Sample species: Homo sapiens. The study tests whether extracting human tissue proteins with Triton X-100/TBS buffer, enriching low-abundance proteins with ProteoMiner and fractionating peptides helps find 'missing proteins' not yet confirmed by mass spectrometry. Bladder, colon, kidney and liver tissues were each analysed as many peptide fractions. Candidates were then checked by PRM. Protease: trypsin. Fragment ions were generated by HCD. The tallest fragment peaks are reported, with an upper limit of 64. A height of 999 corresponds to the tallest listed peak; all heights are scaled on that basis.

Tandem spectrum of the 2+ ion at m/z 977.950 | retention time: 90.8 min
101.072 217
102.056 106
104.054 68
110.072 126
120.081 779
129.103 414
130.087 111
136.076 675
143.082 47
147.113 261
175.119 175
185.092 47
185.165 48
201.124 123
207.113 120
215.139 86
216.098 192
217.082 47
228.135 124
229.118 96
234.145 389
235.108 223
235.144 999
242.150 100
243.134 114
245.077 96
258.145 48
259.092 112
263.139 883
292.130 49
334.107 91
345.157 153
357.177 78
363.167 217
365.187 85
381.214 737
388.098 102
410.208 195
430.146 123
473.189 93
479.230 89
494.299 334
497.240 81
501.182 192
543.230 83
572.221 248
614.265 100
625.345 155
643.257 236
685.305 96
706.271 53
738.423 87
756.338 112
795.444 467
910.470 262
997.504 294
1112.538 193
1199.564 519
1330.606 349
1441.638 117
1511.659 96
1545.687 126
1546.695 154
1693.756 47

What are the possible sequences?
* YVFSQMSDSN(deam)GLMIFSK, probability 0.99

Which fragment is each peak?
imm Q (101.07) | imm M (104.05) | imm F (120.08) | y1-18 (129.10) | y1-17 (130.09) | imm Y (136.08) | y1 (147.11) | int. FS-28 (207.11) | int. SQ (216.10) | y2 (234.15) | int. FS (235.11) | a2 (235.14) | b2 (263.14) | int. MSD (334.11) | int. FSQ-18 (345.16) | int. FSQ (363.17) | y3 (381.21) | b3 (410.21) | b4-18 (479.23) | y4 (494.30) | b4 (497.24) | y5 (625.35) | y6 (738.42) | b6 (756.34) | y7 (795.44) | y8 (910.47) | y9 (997.50) | y10 (1112.54) | y11 (1199.56) | y12 (1330.61) | y13-17 (1441.64) | y14 (1545.69) | y14 isotope (1546.70)

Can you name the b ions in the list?
b2, b3, b4 and b6.

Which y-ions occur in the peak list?
y1, y2, y3, y4, y5, y6, y7, y8, y9, y10, y11, y12 and y14.

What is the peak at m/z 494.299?
The peak at m/z 494.299 is y4: the last 4 residues (IFSK), charge 1+.

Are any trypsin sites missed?
Zero missed sites.